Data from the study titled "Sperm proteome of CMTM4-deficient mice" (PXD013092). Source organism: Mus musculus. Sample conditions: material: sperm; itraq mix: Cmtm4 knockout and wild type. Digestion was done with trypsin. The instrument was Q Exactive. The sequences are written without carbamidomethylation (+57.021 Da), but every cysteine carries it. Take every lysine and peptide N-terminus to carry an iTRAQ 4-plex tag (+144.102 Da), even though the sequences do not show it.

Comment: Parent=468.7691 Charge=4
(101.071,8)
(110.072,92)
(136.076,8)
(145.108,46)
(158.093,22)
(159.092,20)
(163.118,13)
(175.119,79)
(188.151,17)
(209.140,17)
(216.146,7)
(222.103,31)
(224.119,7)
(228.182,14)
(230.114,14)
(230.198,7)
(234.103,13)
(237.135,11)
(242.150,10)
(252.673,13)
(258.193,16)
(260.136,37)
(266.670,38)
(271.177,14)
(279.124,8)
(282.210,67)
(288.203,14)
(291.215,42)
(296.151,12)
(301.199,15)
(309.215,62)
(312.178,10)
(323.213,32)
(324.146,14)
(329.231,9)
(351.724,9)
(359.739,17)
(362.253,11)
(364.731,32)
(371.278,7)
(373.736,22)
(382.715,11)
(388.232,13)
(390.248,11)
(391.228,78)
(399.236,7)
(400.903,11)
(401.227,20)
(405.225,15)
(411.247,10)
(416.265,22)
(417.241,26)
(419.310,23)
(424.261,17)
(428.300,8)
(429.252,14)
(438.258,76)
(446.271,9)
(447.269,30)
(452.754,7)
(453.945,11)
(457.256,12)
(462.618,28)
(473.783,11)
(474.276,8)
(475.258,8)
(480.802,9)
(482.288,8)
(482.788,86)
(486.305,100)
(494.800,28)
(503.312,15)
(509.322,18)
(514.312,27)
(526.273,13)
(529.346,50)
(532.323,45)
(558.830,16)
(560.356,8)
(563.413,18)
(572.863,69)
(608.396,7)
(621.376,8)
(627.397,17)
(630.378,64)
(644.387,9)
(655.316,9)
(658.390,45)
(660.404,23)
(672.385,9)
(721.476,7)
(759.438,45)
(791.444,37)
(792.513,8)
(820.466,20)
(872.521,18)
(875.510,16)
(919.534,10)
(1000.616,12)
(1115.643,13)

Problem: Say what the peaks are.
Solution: 110.072 imm. H | 145.108 intact tag | 159.092 imm. W | 230.198 a(1) | 258.193 b(1) | 282.210 y(2)^2+ | 291.215 y(1) | 371.278 b(2) | 390.248 y(4)^2+ | 400.903 y(8)^3+ | 405.225 b(5)^2+ | 447.269 y(5)^2+ | 473.783 y(6)-H2O^2+ | 474.276 y(6)-NH3^2+ | 482.788 y(6)^2+ | 486.305 b(3) | 532.323 y(7)^2+ | 563.413 y(2) | 644.387 a(4) | 672.385 b(4) | 791.444 b(11)^2+

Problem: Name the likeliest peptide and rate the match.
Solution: ILDWHVANTDKK (good, 90%)

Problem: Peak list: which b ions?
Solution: b1, b2, b3, b4, b5 and b11.

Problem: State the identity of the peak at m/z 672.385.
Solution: The ion at m/z 672.385 is b(4), corresponding to the first 4 residues (ILDW), charge 1+.

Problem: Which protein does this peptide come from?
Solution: Transaldolase (Taldo1, Q93092), residues 193 to 204.

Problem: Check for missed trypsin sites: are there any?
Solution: 1 left uncut: after K11.